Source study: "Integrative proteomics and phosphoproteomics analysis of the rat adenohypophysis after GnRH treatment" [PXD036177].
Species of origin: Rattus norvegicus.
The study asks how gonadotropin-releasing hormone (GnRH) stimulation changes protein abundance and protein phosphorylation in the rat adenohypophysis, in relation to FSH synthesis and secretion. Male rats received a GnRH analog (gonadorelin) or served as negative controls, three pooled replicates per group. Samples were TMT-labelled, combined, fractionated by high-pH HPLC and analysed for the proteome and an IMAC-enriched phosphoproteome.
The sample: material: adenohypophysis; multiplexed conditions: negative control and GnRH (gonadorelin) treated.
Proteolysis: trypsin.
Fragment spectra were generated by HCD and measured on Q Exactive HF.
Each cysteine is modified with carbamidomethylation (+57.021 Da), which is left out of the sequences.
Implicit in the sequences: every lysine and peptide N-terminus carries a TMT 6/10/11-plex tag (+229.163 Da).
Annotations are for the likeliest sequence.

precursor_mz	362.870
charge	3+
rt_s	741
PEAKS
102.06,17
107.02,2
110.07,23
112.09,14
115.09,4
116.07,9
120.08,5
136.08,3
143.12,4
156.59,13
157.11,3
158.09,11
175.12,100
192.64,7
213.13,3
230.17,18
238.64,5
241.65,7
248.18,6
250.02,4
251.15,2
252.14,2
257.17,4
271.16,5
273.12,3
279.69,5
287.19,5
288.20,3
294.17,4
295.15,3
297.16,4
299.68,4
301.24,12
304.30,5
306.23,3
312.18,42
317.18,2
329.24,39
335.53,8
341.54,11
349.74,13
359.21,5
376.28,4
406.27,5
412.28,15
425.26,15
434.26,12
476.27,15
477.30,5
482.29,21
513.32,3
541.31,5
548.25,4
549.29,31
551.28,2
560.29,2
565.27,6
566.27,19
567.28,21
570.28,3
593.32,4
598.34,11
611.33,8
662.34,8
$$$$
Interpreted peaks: {"175.12": "y1", "312.18": "y2", "329.24": "b1", "110.07": "Imm-H", "482.29": "y4", "230.17": "whole tag", "102.06": "Imm-E", "425.26": "y3", "412.28": "b2-CH4SO", "476.27": "b2", "112.09": "Imm-R-NH3", "156.59": "y2++", "301.24": "a1", "598.34": "b4-CH4SO", "158.09": "y1-NH3", "341.54": "p-CH4SO+++", "611.33": "y5", "662.34": "b4", "241.65": "y4++", "294.17": "y2-H2O", "593.32": "y5-H2O", "297.16": "y5-H2O++", "295.15": "y2-NH3", "157.11": "y1-H2O", "213.13": "y3++", "251.15": "internal LH"}
Likeliest peptide: VM(+15.99)EGLHR 99%
Chemical formula: C43[13C]4H80N13[15N]O13S | Intensity explained: 64% | Backbone bonds with an ion: 6 of 6 | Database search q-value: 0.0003 | Protein: UDP-glucose:glycoprotein glucosyltransferase 1 (Uggt1, Q9JLA3) | Protein positions: 420-426 | Species: Rattus norvegicus | Observed mass: 1085.588 Da | Stretches of unproven order: none